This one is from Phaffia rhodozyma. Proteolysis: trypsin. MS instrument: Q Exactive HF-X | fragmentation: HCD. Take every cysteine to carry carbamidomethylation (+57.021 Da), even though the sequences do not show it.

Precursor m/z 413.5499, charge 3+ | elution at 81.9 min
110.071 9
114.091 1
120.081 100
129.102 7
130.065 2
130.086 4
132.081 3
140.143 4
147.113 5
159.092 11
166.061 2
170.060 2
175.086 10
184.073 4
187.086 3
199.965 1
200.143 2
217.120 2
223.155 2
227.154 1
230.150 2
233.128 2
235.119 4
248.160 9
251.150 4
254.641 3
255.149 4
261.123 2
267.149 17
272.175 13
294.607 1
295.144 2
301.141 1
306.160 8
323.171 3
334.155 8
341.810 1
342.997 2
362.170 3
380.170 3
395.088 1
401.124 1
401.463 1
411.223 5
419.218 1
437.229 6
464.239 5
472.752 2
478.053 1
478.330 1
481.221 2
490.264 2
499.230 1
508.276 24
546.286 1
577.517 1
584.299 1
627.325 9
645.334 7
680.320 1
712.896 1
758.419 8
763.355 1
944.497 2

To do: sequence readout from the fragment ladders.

Precursor record: m/z 413.5499 | charge 3+ | neutral mass 1237.628 Da.

Here is the y series, read from the C-terminus and starting from water plus a proton (19.018):
y1 147.113: +128.095 = K
y2 248.160: +101.047 = T
y3 411.223: +163.063 = Y
y4 508.276: +97.053 = P
y5 645.334: +137.058 = H
y6 758.419: +113.085 = L/I
y7 944.497: +186.078 = W
Subtracting the last y ion from MH+: 294.14 = tentatively F + F

For the b series, read from the N-terminus and start from a proton (1.007):
b2 295.144: +294.137 = tentatively F + F
b3 481.221: +186.077 = W

From these steps alone: [294.137]WLHPYTK. Any L could be I.

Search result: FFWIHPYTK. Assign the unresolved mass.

294.137: FF, 294.137 by calculation
The peptide's calculated mass is 1237.628 Da.

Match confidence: almost certain, 99%
Peak identities: 110.071 -> imm. H | 120.081 -> imm. F | 129.102 -> y_1-H2O | 130.086 -> y_1-NH3 | 147.113 -> y_1 | 159.092 -> imm. W | 223.155 -> int IH-CO | 230.150 -> y_2-H2O | 233.128 -> int PY-CO | 235.119 -> int HP | 248.160 -> y_2 | 251.150 -> int IH | 254.641 -> y_4^2+ | 261.123 -> int PY | 267.149 -> a_2 | 295.144 -> b_2 | 306.160 -> int FW-CO | 323.171 -> y_5^2+ | 334.155 -> int FW | 362.170 -> int PYT | 411.223 -> y_3 | 437.229 -> int WIH | 464.239 -> y_7-NH3^2+ | 472.752 -> y_7^2+ | 481.221 -> b_3 | 490.264 -> y_4-H2O | 499.230 -> int HPYT | 508.276 -> y_4 | 546.286 -> y_8^2+ | 584.299 -> int FWIH | 627.325 -> y_5-H2O | 645.334 -> y_5 | 758.419 -> y_6 | 944.497 -> y_7